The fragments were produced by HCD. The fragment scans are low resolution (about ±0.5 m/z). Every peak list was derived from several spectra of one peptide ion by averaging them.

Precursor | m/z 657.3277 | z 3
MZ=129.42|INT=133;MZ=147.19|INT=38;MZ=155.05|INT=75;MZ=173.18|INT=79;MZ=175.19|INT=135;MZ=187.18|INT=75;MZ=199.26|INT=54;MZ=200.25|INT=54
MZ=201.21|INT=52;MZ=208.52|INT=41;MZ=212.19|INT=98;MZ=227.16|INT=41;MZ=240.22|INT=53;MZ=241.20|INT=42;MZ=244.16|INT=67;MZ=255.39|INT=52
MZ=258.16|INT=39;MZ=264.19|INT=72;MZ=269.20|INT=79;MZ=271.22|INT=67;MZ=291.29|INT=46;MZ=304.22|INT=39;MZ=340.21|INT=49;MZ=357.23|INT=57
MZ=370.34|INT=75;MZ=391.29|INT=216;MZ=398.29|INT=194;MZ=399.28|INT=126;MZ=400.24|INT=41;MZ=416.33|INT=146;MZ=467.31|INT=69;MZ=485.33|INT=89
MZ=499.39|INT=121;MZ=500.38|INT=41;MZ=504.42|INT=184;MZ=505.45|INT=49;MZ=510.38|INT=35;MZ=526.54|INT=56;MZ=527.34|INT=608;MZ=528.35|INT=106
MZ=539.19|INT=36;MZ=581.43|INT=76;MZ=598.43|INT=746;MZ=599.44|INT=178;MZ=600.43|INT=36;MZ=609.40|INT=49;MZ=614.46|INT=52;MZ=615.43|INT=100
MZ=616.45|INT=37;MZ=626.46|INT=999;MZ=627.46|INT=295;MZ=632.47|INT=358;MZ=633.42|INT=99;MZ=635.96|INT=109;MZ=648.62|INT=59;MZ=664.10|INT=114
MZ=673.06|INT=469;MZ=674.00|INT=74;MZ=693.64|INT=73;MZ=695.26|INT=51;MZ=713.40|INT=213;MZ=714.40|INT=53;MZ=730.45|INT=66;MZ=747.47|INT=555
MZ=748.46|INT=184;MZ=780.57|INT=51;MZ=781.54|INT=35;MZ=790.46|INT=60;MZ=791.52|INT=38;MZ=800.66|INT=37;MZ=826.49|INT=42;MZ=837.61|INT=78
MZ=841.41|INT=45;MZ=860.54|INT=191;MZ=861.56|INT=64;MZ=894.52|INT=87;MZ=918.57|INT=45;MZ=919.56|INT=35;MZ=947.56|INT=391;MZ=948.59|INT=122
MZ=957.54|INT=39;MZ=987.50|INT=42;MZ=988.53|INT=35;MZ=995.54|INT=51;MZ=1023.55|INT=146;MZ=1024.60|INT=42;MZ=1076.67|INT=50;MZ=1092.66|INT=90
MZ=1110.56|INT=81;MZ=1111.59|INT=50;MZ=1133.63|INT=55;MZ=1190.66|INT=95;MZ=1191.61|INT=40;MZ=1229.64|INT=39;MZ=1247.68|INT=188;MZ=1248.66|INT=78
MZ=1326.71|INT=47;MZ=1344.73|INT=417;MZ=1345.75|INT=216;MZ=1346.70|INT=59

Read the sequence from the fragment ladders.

For the precursor at m/z 657.3277 in charge state 3+, the neutral mass is 1968.961 Da.

y ladder, starting at 19.018 for water plus a proton, read from the C-terminus:
y1 175.19: +156.17 = R
y2 304.22: +129.03 = E
y3 391.29: +87.07 = S
y4 504.42: +113.13 = L/I
y5 632.47: +128.05 = K/Q
y6 747.47: +115.00 = D
y7 860.54: +113.07 = L/I
y8 947.56: +87.02 = S
y9 1076.67: +129.11 = E
y10 1133.63: +56.96 = G
y11 1190.66: +57.03 = G
y12 1247.68: +57.02 = G
y13 1344.73: +97.05 = P
Remaining mass between the last y ion and MH+: 625.24 = a gap, not read here

Here is the b series, read from the N-terminus and starting from a proton (1.007):
b2 271.22: +270.21 = a gap consistent with N + R
b4 527.34: +256.12 = a gap consistent with K/Q + K/Q
b5 626.46: +99.12 = V
b7 780.57: +154.11 = a gap consistent with G + P
b8 837.61: +57.04 = G
b9 894.52: +56.91 = G
b10 1023.55: +129.03 = E
b11 1110.56: +87.01 = S

These singly charged ions give only part of the sequence: [gap 270.21][gap 256.12]VPGGGESLD(K/Q)LSER. Any L could be I.

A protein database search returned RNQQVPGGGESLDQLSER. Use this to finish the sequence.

270.21: RN, 270.144 by calculation
256.12: QQ, 256.117 by calculation
Calculated mass 1968.961 Da; observed 1968.961 Da.

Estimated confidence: 0.99
Fragment ions:
| m/z | ion |
|---|---|
| 175.19 | y1 |
| 264.19 | b4²⁺ |
| 271.22 | b2 |
| 304.22 | y2 |
| 391.29 | y3 |
| 499.39 | a4 |
| 504.42 | y4 |
| 505.45 | y4 isotope |
| 527.34 | b4 |
| 528.35 | b4 isotope |
| 598.43 | a5 |
| 609.40 | b5-NH3 |
| 614.46 | y5-H2O |
| 615.43 | y5-NH3 or y12-H2O²⁺ |
| 626.46 | b5 |
| 627.46 | b5 isotope |
| 632.47 | y5 |
| 633.42 | y5 isotope |
| 664.10 | y13-H2O²⁺ |
| 673.06 | y13²⁺ |
| 713.40 | y14-H2O²⁺ |
| 730.45 | y6-NH3 |
| 747.47 | y6 |
| 748.46 | y6 isotope |
| 780.57 | b7 |
| 790.46 | b15²⁺ |
| 837.61 | b8 |
| 860.54 | y7 |
| 861.56 | y7 isotope |
| 894.52 | b9 |
| 947.56 | y8 |
| 948.59 | y8 isotope |
| 1023.55 | b10 |
| 1024.60 | b10 isotope |
| 1076.67 | y9 |
| 1092.66 | b11-H2O |
| 1110.56 | b11 |
| 1111.59 | b11 isotope |
| 1133.63 | y10 |
| 1190.66 | y11 |
| 1191.61 | y11 isotope |
| 1229.64 | y12-H2O |
| 1247.68 | y12 |
| 1248.66 | y12 isotope |
| 1326.71 | y13-H2O |
| 1344.73 | y13 |
| 1345.75 | y13 isotope |